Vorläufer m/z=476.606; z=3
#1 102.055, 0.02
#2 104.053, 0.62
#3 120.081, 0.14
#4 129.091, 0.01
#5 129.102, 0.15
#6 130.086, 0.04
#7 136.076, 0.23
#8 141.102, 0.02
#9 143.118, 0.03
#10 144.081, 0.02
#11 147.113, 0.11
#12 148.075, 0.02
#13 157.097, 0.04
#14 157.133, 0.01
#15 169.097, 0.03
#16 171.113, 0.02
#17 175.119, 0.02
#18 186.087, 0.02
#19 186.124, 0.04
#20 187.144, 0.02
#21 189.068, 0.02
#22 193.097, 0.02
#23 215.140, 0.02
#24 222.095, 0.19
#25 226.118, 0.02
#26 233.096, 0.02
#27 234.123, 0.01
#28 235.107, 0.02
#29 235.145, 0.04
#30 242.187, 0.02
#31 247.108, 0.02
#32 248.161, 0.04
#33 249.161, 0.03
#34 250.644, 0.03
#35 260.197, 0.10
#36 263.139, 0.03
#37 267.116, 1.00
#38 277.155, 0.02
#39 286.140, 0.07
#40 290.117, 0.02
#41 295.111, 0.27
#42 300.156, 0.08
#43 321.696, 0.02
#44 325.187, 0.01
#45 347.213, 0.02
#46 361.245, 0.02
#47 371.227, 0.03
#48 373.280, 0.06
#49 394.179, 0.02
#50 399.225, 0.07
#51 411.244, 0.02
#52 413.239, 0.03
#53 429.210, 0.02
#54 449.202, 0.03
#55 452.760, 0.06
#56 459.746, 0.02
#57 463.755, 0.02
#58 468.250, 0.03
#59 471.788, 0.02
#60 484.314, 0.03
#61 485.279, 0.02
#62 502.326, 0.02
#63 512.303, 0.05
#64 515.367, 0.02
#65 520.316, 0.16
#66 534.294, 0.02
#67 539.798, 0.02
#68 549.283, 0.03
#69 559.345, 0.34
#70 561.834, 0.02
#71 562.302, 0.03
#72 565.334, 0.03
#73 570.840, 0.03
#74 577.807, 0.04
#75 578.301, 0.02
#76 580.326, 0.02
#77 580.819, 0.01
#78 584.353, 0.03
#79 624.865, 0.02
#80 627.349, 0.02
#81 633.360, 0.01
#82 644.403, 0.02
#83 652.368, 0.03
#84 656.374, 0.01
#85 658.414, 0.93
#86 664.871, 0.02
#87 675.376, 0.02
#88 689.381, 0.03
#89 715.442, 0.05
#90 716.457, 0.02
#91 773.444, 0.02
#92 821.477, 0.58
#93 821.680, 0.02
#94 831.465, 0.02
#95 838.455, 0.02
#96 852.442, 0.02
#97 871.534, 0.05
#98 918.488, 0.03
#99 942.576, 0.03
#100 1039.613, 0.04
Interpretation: VGMTPAGVAELVKR
Certainty: 99%
Close rivals: none in contention
Elemental formula: C62H110N18O18S
Calculated mass: 1426.7966 Da
Explained intensity: 19%
Precursor neutral mass: 1426.796 Da
Residues whose order the peaks leave open: G7-V8, L11-K13
Fragment assignments: {"104.053": "imm. M", "520.316": "y10++", "129.102": "a2", "871.534": "y8", "715.442": "y6", "1039.613": "y10", "157.097": "b2", "942.576": "y9", "570.840": "y11++", "175.119": "y1", "664.871": "y13++", "644.403": "y5", "471.788": "y9++", "102.055": "imm. E", "561.834": "y11-H2O++", "515.367": "y4", "627.349": "b13++"}
Probable co-eluting peptide: MYVGEILK/2 at m/z 476.76, with y1 147.113, y2 260.197, b2 295.111, y3 373.280, b3 394.179, y4 502.326, y5 559.345, y6 658.414, y7 821.477

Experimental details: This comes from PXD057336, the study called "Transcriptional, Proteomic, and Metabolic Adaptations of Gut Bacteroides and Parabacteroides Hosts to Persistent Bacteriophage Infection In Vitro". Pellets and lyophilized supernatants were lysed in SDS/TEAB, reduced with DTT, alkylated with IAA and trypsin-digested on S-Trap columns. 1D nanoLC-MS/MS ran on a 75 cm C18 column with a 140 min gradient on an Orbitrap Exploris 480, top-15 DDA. Protease: trypsin. MS2 spectra: HCD, acquired on Orbitrap Exploris 480.